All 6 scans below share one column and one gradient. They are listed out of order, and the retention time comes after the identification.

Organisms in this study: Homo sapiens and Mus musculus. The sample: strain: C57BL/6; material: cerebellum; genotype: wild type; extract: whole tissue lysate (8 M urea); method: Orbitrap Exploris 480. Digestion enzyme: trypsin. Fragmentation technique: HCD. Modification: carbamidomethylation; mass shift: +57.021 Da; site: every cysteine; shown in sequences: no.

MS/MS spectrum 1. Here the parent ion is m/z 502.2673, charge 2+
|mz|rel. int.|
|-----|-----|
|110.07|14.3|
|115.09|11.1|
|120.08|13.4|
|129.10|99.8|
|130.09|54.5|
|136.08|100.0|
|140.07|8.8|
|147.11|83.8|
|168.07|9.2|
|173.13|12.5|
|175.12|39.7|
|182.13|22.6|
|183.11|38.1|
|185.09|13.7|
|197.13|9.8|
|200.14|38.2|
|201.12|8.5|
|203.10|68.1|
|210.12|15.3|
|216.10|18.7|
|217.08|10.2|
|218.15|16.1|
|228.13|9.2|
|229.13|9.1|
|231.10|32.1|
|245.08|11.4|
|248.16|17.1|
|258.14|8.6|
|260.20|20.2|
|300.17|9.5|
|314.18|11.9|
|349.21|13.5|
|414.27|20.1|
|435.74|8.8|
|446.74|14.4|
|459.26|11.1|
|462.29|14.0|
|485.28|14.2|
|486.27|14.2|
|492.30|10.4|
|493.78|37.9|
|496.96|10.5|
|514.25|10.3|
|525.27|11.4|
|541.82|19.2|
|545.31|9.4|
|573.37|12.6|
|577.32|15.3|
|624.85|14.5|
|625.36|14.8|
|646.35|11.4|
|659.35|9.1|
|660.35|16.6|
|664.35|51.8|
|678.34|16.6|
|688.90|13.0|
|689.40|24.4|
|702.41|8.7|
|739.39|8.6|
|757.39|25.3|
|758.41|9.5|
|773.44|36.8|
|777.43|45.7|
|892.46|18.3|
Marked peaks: y1-H2O (129.10), y1-NH3 (130.09), y1 (147.11), a2 (203.10), b2 (231.10), y2 (260.20), y5 (573.37), y6 (702.41), y7 (773.44)
Candidate: TEAELEALK (99%)
Elution time: 30.2 minutes

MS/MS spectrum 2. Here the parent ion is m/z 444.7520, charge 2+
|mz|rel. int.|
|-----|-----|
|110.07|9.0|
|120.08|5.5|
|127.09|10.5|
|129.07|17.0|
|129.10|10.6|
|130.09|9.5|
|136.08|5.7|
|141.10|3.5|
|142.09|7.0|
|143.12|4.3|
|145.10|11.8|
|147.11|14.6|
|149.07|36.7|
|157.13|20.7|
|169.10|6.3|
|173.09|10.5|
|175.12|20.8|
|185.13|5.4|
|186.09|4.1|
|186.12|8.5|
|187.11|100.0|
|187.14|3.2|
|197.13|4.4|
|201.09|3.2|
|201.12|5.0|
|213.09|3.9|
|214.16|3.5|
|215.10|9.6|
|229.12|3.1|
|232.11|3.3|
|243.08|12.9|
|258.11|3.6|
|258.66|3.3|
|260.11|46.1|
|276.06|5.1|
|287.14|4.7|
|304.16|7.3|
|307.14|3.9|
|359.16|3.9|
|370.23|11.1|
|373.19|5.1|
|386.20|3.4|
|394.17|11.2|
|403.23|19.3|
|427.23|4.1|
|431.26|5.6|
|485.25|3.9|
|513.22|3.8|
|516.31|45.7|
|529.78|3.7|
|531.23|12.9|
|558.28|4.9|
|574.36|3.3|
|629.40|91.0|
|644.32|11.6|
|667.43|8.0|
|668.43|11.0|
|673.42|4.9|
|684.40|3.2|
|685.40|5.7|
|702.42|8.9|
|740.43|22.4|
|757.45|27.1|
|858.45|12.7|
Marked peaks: y1 (175.12), internal-VE-CO (201.12), internal-VE (229.12), a2 (232.11), b2-NH3 (243.08), y4++ (258.66), b2 (260.11), y2-NH3 (287.14), y2 (304.16), y6-H2O++ (370.23), b3 (373.19), y3-NH3 (386.20), y3 (403.23), y4 (516.31), y5 (629.40), y6-NH3 (740.43), y6 (757.45)
Candidate: MQILVER (99%)
Looks chimeric with: DVGAETLLHSCK (3+, m/z 443.89): y1 (147.11), b2 (215.10), y2 (307.14), y3 (394.17), y4 (531.23), y5 (644.32), y7 (858.45)
Elution time: 33.2 minutes

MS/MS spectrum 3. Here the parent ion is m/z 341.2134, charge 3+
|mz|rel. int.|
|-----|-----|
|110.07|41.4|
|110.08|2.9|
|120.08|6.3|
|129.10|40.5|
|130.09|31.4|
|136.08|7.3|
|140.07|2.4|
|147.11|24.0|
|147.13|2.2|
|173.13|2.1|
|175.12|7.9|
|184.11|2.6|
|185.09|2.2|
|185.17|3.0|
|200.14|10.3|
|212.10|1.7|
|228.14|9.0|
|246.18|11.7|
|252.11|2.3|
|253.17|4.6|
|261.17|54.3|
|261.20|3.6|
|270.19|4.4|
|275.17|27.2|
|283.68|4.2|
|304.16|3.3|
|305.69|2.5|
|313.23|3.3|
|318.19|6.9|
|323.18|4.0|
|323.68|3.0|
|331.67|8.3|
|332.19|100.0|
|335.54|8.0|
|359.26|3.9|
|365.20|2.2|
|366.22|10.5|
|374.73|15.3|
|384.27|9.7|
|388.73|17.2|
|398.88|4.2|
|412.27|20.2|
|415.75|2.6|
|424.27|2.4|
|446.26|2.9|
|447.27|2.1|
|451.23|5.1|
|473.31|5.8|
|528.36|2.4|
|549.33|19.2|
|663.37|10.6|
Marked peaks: imm H (110.07), y1-H2O (129.10), y1-NH3 (130.09), y1 (147.11), internal-NL-CO (200.14), internal-NL (228.14), y2 (246.18), internal-HN (252.11), b2-NH3 (253.17), b2 (270.19), b5++ (275.17), y5++ (305.69), a3 (313.23), b6-H2O++ (323.18), b6-NH3++ (323.68), b6++ (332.19), precursor-NH3+++ (335.54), y3 (359.26), a4 (384.27), b7++ (388.73), b4 (412.27), y8-NH3++ (446.26), y4 (473.31), b5 (549.33), b6 (663.37)
Candidate: LRAAHNLVK (99%)
Elution time: 14.1 minutes

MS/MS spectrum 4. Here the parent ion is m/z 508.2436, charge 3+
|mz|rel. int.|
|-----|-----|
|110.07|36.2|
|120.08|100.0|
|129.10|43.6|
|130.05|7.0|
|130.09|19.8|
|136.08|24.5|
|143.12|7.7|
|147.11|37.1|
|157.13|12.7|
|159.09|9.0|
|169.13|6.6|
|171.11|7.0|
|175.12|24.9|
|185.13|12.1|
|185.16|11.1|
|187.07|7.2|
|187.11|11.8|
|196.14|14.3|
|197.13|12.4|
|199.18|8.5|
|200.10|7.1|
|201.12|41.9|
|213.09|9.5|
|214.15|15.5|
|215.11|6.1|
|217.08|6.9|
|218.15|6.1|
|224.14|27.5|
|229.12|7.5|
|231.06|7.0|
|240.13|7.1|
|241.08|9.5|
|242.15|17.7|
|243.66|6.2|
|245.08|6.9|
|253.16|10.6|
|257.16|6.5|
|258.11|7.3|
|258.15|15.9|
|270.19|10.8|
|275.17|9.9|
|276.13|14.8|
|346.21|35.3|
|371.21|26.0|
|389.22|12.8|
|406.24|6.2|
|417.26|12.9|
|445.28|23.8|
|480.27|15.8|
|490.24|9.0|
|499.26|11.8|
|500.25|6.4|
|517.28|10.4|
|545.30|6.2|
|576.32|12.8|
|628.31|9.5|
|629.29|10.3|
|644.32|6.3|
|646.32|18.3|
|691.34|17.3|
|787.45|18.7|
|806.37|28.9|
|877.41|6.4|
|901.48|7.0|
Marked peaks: imm F (120.08), y1-H2O (129.10), y1-NH3 (130.09), internal-VA-CO (143.12), y1 (147.11), internal-VA (171.11), internal-AD (187.07), internal-AQ (200.10), a2 (214.15), b2-H2O (224.14), internal-DD (231.06), b2 (242.15), y2-H2O (257.16), internal-QE (258.11), y2-NH3 (258.15), y2 (275.17), internal-FQ (276.13), y3 (346.21), b3-H2O (371.21), b3 (389.22), y4 (445.28), b4-H2O (499.26), b4-NH3 (500.25), b4 (517.28), y5 (576.32), b5-H2O (628.31), b5-NH3 (629.29), b5 (646.32), y6 (691.34), y7 (806.37), y8 (877.41)
Candidate: QIFQEADDMVAQK (99%)
Elution time: 46.2 minutes

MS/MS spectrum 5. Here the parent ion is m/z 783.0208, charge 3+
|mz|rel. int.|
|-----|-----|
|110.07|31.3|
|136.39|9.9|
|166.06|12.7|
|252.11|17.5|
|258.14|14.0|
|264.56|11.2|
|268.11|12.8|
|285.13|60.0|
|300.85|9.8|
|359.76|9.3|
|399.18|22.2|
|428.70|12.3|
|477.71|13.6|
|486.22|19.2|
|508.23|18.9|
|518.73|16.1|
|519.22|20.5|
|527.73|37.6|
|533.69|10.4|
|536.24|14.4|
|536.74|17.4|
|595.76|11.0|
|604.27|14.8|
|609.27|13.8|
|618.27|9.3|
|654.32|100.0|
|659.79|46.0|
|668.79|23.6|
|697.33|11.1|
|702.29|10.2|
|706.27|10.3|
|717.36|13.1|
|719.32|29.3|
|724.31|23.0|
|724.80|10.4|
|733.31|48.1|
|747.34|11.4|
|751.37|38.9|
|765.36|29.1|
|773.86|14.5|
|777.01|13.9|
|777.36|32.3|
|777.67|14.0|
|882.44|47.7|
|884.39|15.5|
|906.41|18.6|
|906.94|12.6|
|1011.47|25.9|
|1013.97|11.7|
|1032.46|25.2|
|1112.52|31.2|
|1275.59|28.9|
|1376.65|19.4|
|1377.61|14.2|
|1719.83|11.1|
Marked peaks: imm H (110.07), internal-HN (252.11), y2-H2O (258.14), b2 (285.13), b3 (399.18), b8-NH3++ (477.71), b8++ (486.22), b9-H2O++ (527.73), b4 (536.24), b9++ (536.74), b10-H2O++ (609.27), b10++ (618.27), y6 (654.32), b11-H2O++ (659.79), b11++ (668.79), b12-H2O++ (724.31), b12-NH3++ (724.80), b12++ (733.31), b6 (747.34), y7-H2O (765.36), b13-H2O++ (773.86), precursor-H2O+++ (777.01), precursor-NH3+++ (777.36), y8 (882.44), b7 (884.39), y16++ (906.41), y9 (1011.47), y10 (1112.52), y11 (1275.59), y12 (1376.65)
Candidate: FHNHPNHSTYTEVEPSGHEK (99%)
Elution time: 15.5 minutes

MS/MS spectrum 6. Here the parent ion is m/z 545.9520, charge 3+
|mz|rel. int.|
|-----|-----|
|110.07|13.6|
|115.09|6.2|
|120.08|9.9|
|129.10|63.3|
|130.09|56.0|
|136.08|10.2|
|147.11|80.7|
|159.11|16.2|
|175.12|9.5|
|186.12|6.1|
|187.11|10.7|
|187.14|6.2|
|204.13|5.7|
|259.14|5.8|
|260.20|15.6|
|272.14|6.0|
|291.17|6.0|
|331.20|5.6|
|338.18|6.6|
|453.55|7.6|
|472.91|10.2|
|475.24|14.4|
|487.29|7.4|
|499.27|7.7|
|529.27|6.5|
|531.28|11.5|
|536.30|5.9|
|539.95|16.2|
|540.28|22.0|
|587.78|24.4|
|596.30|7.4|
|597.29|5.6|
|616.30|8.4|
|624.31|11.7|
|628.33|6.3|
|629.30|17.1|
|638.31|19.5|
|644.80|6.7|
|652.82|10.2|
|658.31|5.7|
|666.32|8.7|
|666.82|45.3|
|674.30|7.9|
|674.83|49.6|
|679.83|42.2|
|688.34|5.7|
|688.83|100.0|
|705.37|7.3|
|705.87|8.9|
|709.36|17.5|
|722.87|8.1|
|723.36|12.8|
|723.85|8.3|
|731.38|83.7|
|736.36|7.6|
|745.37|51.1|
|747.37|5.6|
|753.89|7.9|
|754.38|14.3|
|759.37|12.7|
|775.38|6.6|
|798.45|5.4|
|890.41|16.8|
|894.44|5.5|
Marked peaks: imm F (120.08), y1-H2O (129.10), y1-NH3 (130.09), y1 (147.11), y2 (260.20), b2 (272.14), b4 (499.27), precursor-H2O+++ (539.95), precursor-NH3+++ (540.28), b10++ (587.78), b5-NH3 (629.30), b11++ (638.31), b12-H2O++ (679.83), b12++ (688.83), y7 (705.37), y13-H2O++ (731.38), b13-H2O++ (736.36), b13++ (745.37), b6 (775.38)
Candidate: RDLNFERGGETTLK (99%)
Elution time: 25.2 minutes